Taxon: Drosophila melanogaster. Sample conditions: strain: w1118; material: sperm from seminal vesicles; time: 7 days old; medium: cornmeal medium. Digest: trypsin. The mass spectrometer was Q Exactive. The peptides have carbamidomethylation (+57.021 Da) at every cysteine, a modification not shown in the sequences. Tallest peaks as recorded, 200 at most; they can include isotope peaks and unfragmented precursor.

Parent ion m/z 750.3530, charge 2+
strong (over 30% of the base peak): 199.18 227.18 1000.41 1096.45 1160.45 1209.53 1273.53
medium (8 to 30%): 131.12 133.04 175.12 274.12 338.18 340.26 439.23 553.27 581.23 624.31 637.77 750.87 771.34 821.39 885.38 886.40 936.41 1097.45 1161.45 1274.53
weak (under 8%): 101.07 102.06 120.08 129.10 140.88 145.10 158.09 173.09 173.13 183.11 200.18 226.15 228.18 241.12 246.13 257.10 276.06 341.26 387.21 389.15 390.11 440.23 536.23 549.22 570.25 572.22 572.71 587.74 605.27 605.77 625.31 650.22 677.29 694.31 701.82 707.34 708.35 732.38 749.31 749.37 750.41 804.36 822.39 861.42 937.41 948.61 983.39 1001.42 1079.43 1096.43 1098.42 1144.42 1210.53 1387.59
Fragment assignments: {"175.12": "y1", "338.18": "y2", "439.23": "y3", "553.27": "y4", "624.31": "y5", "771.34": "y6", "885.38": "y7", "1000.41": "y8", "1160.45": "y9", "1273.53": "y10", "227.18": "b2", "340.26": "b3", "158.09": "y1-NH3", "821.39": "y7-CH4SO", "936.41": "y8-CH4SO", "983.39": "y8-NH3", "1096.45": "y9-CH4SO", "572.22": "y9-NH3^2", "1209.53": "y10-CH4SO", "199.18": "a2", "246.13": "internal-LC-CO", "274.12": "internal-LC", "276.06": "internal-CD", "387.21": "internal-LLC", "389.15": "internal-LCD", "390.11": "internal-CDN", "133.04": "immonium C(cam)", "200.18": "a2 isotope", "228.18": "b2 isotope", "341.26": "b3 isotope", "440.23": "y3 isotope", "822.39": "y7-CH4SO isotope", "937.41": "y8-CH4SO isotope", "1001.42": "y8 isotope", "1097.45": "y9-CH4SO isotope", "1161.45": "y9 isotope", "1210.53": "y10-CH4SO isotope", "1274.53": "y10 isotope"}
Peptide matches: {"ILLCDNM[Oxidation]ANTYR": "99%"}
Elemental formula: C62H102N18O21S2
Explained intensity: 82%
Source protein: Male fertility factor kl5 (kl-5, Q5LJN5)
Organism: Drosophila melanogaster
Measured neutral mass: 1498.691 Da